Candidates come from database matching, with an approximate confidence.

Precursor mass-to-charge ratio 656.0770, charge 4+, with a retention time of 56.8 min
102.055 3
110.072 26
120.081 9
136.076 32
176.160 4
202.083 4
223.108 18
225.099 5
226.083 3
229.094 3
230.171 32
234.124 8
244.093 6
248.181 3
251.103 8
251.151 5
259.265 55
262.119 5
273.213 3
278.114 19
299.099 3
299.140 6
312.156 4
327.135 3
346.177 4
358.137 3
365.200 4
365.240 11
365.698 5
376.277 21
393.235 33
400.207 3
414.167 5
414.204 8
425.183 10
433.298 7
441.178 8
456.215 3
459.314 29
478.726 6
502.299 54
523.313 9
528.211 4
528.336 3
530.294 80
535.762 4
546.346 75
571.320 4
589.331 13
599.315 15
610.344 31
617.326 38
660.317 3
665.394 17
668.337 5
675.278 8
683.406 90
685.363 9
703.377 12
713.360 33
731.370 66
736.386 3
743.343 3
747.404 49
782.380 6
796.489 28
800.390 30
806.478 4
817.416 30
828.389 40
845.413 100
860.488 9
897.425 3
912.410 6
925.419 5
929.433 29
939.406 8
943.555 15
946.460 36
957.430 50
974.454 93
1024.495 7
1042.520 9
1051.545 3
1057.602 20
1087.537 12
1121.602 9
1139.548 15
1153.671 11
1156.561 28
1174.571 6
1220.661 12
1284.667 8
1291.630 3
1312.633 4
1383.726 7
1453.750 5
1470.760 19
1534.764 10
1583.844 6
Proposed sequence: [+229.1629]-YHSNNEISYYNFLHSM[+15.9949]K[+229.1629]
How sure: 99%
Mods: a TMT 6/10/11-plex tag on the N-terminus, oxidation on M16 and a TMT 6/10/11-plex tag on K17
Intensity explained: 85%
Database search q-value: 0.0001
Protein: Spore coat protein B (cotB, P07789)
Protein positions: 8-24
Neutral mass: 2620.279 Da
Ions assigned: 102.055 (imm. E), 110.072 (imm. H), 120.081 (imm. F), 136.076 (imm. Y), 202.083 (SN internal), 223.108 (SY-CO internal), 225.099 (HS internal), 226.083 (NE-H2O internal), 229.094 (NN internal), 230.171 (cleaved tag), 234.124 (NF-CO internal), 244.093 (NE internal), 251.103 (SY internal), 251.151 (LH internal), 262.119 (NF internal), 278.114 (YN internal), 299.140 (YY-CO internal), 327.135 (YY internal), 358.137 (NNE internal), 365.200 (y4-H2O++), 365.240 (a1), 376.277 (y1), 393.235 (b1), 414.167 (SYY internal), 414.204 (b5-H2O++), 425.183 (YNF internal), 441.178 (YYN internal), 459.314 (y2-CH4SO), 478.726 (b6-H2O++), 502.299 (a2), 523.313 (y2), 528.211 (SYYN internal), 530.294 (b2), 535.762 (b7-NH3++), 546.346 (y3-CH4SO), 589.331 (a3), 599.315 (b3-H2O), 610.344 (y3), 617.326 (b3), 660.317 (b9-H2O++), 683.406 (y4-CH4SO), 703.377 (a4), 713.360 (b4-H2O), 731.370 (b4), 747.404 (y4), 796.489 (y5-CH4SO), 817.416 (a5), 828.389 (b5-NH3), 845.413 (b5), 860.488 (y5), 929.433 (b13-NH3++), 943.555 (y6-CH4SO), 946.460 (a6), 957.430 (b6-NH3), 974.454 (b6), 1057.602 (y7-CH4SO), 1087.537 (b7), 1121.602 (y7), 1156.561 (b8-H2O), 1174.571 (b8), 1220.661 (y8-CH4SO), 1284.667 (y8), 1383.726 (y9-CH4SO), 1470.760 (y10-CH4SO), 1534.764 (y10), 1583.844 (y11-CH4SO)

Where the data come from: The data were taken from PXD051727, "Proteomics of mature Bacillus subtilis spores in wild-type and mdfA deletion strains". The origin of the sample is Bacillus subtilis PY79. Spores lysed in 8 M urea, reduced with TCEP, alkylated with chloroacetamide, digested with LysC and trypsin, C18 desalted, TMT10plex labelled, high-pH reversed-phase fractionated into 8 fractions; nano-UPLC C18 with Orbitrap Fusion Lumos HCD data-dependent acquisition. The protease used was trypsin.